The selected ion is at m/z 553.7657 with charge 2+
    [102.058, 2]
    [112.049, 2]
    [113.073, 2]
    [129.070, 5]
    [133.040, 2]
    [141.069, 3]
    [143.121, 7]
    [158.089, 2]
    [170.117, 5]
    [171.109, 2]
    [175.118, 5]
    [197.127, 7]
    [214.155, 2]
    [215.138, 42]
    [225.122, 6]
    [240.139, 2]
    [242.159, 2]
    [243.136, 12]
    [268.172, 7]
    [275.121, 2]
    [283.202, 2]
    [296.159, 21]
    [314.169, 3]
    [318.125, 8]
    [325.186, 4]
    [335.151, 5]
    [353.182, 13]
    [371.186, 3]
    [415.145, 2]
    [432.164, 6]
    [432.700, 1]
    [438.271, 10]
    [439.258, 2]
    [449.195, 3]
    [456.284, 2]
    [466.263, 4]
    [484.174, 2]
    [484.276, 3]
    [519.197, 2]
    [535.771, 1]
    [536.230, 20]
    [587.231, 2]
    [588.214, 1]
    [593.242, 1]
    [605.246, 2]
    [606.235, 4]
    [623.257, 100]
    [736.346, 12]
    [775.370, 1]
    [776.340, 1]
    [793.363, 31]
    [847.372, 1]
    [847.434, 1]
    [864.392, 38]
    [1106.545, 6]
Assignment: ELAGISSNC[Carbamidomethyl]R (firm, 99%)
Modifications: carbamidomethylation on C9
Calculated monoisotopic mass: 1105.5186 Da
Intensity explained: 80%
Bonds covered: 8 of 9
Measured neutral mass: 1105.517 Da
Annotated peaks: y1 at 175.118 | y2 at 335.151 | y3 at 449.195 | y4 at 536.230 | y5 at 623.257 | y6 at 736.346 | y7 at 793.363 | y8 at 864.392 | y8^2 at 432.700 | b2 at 243.136 | b3 at 314.169 | b4 at 371.186 | b5 at 484.276 | y1-NH3 at 158.089 | y2-NH3 at 318.125 | y3-NH3 at 432.164 | y4-NH3 at 519.197 | y5-H2O at 605.246 | y5-NH3 at 606.235 | y7-NH3 at 776.340 | y8-NH3 at 847.372 | b2-H2O at 225.122 | b3-H2O at 296.159 | b4-H2O at 353.182 | b5-H2O at 466.263 | a2 at 215.138 | a5 at 456.284

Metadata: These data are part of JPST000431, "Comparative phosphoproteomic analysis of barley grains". Cleavage enzyme: trypsin. MS/MS acquired on TripleTOF 5600.